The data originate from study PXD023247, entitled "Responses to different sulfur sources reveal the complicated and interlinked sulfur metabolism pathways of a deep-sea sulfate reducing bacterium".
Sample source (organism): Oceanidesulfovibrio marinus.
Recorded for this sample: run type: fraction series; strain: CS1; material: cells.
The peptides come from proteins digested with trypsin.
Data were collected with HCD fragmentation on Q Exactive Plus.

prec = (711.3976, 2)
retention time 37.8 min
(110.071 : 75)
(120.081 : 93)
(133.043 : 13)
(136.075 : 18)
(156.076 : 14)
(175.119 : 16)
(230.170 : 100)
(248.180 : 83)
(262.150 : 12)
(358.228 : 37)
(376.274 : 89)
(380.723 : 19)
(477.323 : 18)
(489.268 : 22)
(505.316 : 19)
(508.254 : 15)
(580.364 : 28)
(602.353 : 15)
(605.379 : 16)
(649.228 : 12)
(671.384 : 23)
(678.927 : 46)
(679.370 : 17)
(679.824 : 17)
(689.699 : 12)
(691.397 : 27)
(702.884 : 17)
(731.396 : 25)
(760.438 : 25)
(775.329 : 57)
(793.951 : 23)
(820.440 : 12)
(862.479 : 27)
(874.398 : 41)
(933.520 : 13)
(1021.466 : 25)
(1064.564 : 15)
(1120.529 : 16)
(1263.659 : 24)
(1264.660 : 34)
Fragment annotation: y1 = 376.27, y2 = 505.32, y3 = 691.40, y4 = 820.44, y5 = 933.52, y6 = 1064.56, b1 = 358.23, b2 = 489.27, b3 = 602.35, b4 = 731.40, parent-NH3++ = 702.88, whole tag = 230.17
Peptide: (tmt)-QMLEWEK(tmt)
Estimated confidence: very high
Other candidates: none
Modifications: a TMT 6/10/11-plex tag on the N-terminus and a TMT 6/10/11-plex tag on K7; Elemental formula: C59[13C]8H106N12[15N]2O17S; Calculated mass: 1420.7790 Da; Intensity explained: 32%; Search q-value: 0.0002